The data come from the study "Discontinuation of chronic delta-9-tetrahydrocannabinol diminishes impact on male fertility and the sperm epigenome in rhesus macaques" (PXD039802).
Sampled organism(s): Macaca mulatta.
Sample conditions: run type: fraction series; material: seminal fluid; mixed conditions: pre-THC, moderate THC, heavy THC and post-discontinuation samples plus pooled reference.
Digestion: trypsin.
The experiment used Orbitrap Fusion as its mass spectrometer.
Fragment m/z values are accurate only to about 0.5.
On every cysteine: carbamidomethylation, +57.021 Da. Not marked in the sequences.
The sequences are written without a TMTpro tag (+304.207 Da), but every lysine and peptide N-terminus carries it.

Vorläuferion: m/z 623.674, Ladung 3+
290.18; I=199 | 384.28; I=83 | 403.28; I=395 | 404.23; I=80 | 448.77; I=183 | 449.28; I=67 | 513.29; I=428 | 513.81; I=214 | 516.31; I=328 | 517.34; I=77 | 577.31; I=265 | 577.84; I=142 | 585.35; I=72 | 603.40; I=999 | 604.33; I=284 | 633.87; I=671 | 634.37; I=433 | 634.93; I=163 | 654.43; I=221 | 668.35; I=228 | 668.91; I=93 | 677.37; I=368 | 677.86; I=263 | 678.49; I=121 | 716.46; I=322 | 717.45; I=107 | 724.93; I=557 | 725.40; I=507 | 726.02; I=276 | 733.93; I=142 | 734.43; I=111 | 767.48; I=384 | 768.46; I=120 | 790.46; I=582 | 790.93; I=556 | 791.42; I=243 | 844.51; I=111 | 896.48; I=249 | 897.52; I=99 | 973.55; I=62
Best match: AMFIEEQLSLLDR
Probability: 0.99
Other contenders: none close
Modified residues: only the fixed ones
Elemental formula: C77[13C]7H138N18[15N]2O25S
Theoretical neutral mass: 1868.0038 Da
Share of listed intensity explained: 70%
Cleavages seen: 9 of 12
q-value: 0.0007
Marked peaks: 290.18 is y2, 384.28 is b4++, 403.28 is y3, 404.23 is y3 M+1, 448.77 is b5++, 513.29 is b6++, 516.31 is y4, 517.34 is y4 M+1, 577.31 is b7++, 585.35 is y5-H2O, 603.40 is y5, 604.33 is y5 M+1, 633.87 is b8++, 654.43 is b3, 668.35 is b9-H2O++, 677.37 is b9++, 716.46 is y6, 717.45 is y6 M+1, 724.93 is b10-H2O++, 733.93 is b10++, 767.48 is b4, 768.46 is b4 M+1, 790.46 is b11++, 844.51 is y7, 896.48 is b5, 897.52 is b5 M+1, 973.55 is y8